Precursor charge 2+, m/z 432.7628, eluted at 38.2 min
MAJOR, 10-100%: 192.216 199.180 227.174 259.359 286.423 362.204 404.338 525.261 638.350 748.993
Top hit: ILIYSKQ, probability 95%
PTMs: none | Formula: C41H69N9O11 | Matched intensity: 74% | Termini: one end was not made by the enzyme
Annotation: y5 (638.350); y4 (525.261); a2 (199.180); b2 (227.174); y3 (362.204)

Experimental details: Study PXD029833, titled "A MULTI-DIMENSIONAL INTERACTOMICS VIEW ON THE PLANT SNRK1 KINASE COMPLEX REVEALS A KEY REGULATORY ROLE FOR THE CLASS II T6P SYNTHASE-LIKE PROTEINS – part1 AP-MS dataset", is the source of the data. Organism(s): Arabidopsis thaliana. Protein cleavage by trypsin.